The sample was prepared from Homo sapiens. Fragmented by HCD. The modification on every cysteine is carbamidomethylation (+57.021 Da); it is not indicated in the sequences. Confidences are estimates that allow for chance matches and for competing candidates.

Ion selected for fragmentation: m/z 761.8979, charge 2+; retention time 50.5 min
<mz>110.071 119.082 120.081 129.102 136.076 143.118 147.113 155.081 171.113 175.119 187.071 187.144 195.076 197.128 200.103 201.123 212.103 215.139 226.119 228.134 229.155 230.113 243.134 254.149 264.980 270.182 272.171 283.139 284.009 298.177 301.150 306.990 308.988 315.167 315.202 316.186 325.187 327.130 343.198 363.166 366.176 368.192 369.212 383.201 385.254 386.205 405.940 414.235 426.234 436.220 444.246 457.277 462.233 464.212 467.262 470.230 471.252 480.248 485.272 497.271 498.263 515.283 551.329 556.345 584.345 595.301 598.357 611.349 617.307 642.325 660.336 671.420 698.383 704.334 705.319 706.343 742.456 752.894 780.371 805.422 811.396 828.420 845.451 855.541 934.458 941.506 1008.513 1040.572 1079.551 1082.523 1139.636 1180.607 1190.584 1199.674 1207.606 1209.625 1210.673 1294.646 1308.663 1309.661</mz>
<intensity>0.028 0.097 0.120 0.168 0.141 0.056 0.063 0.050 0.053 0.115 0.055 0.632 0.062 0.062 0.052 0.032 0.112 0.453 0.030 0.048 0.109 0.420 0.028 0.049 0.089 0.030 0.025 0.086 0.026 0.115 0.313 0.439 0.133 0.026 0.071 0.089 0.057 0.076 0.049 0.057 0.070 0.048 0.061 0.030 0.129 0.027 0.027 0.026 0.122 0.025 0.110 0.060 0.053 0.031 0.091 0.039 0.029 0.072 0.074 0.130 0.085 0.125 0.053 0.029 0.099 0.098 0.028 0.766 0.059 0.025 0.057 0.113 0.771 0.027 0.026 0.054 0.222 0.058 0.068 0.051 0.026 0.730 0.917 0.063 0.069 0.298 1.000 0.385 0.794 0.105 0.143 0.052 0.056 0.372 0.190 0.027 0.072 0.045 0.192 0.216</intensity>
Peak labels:
m/z 229.155: y2+ +PL
m/z 385.254: y3+ +R
m/z 611.349: y5+ +PE
m/z 698.383: y6+ +S
m/z 845.451: y7+ +F
m/z 1008.513: y8+ +Y
m/z 1079.551: y9+ +A
m/z 1207.606: y10+ +Q
m/z 1308.663: y11+ +T
m/z 215.139: b2+ +TL
m/z 316.186: b3+ +T
m/z 444.246: b4+ +Q
m/z 515.283: b5+ +A
m/z 1294.646: b11+
m/z 828.420: y7-NH3+
m/z 1190.584: y10-NH3+
m/z 595.301: y10-H2O++
m/z 197.128: b2-H2O+
m/z 298.177: b3-H2O+
m/z 426.234: b4-H2O+
m/z 497.271: b5-H2O+
m/z 660.336: b6-H2O+
m/z 187.144: a2+
m/z 752.894: parent-H2O++
m/z 200.103: internal QA
m/z 212.103: internal TQ-H2O
m/z 230.113: internal TQ
m/z 283.139: internal TQA-H2O
m/z 301.150: internal TQA
m/z 325.187: internal LTQ-H2O
m/z 343.198: internal LTQ
m/z 363.166: internal QAY
m/z 383.201: internal PER
m/z 414.235: internal LTQA
m/z 464.212: internal TQAY
m/z 120.081: F immonium
m/z 136.076: Y immonium
m/z 1309.661: y11+ iso1
Candidate: TLTQAYFSPERPL (prob. 99%)
PTMs: none
Formula: C70H107N17O21
Precursor error: -1.0 ppm
Share of listed intensity explained: 65%
Backbone bonds with an ion: 9 of 12
Protein: Prolyl 3-hydroxylase 3 (P3H3, Q8IVL6)
Location: 544-556
Protein's organism: Homo sapiens
Neutral mass: 1521.781 Da